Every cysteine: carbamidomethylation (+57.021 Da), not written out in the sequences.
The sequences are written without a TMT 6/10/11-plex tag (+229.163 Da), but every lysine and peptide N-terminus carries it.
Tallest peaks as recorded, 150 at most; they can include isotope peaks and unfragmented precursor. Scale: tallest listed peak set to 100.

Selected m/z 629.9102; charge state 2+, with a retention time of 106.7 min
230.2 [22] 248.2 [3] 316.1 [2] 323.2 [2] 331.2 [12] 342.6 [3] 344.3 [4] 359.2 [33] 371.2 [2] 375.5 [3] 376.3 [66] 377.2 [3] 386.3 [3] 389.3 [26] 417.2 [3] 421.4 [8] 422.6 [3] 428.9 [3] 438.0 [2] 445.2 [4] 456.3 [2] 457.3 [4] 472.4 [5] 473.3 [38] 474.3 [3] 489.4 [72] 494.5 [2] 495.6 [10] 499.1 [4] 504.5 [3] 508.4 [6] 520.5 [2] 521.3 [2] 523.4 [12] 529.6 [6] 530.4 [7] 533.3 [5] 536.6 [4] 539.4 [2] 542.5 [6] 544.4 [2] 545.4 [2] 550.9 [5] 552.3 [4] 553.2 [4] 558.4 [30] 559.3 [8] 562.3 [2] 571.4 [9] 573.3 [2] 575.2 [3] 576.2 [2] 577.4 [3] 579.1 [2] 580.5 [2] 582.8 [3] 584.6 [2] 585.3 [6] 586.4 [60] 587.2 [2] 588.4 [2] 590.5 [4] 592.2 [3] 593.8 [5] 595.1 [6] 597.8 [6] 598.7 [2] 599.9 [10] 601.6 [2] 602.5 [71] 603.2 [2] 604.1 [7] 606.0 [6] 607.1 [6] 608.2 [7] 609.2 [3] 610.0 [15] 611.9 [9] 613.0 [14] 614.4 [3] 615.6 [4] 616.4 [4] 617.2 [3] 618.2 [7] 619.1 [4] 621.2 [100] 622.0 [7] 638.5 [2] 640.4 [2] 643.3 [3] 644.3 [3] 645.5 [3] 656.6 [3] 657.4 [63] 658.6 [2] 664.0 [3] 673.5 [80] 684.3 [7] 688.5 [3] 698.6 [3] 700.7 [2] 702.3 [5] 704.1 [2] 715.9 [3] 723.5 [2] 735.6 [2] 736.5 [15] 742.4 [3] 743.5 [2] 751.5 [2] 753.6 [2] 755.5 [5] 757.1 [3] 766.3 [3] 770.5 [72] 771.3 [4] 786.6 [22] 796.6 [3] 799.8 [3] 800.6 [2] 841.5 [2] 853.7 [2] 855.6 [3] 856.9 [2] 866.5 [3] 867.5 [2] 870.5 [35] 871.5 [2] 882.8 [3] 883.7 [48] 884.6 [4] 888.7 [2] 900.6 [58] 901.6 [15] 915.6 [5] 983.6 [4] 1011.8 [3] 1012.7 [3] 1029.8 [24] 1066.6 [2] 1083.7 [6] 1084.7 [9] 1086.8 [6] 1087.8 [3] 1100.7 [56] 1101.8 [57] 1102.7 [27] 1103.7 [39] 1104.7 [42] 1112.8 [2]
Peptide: ENLALLK (prob. 99%)
Modifications: only the fixed ones; Chemical formula: C52[13C]8H105N11[15N]2O15; Theoretical neutral mass: 1257.8062 Da; Mass error: -0.3 ppm; Explained intensity: 52%; Cleavages seen: 6 of 6; Measured neutral mass: 1257.806 Da; Residues whose order the peaks leave open: none
Ions assigned: [(331.2, "a1"), (359.2, "b1"), (376.3, "y1"), (377.2, "y1 13C"), (456.3, "b2-NH3"), (473.3, "b2"), (474.3, "b2 13C"), (489.4, "y2"), (558.4, "a3"), (586.4, "b3"), (587.2, "b3 13C"), (602.5, "y3"), (621.2, "prec-H2O++"), (640.4, "b4-NH3"), (657.4, "b4"), (673.5, "y4"), (770.5, "b5"), (786.6, "y5"), (866.5, "b6-NH3"), (867.5, "b6-NH3 13C"), (883.7, "b6"), (884.6, "b6 13C"), (900.6, "y6"), (901.6, "y6 13C")]

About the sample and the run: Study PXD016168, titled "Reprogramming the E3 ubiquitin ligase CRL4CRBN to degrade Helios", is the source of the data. The biological material was derived from Homo sapiens. Sample details: run type: fraction series; strain: Jurkat; material: cells; health: T-cell acute lymphoblastic leukemia cell line; time: 4 hours; tmt channels: vehicle (DMSO) x3, ALV1 1 µM, ALV2 1 µM; fraction: 21. Cleavage enzyme: trypsin. How were the spectra acquired? On Orbitrap Fusion Lumos, using CID. MS2 resolution: low (0.5 m/z tolerance).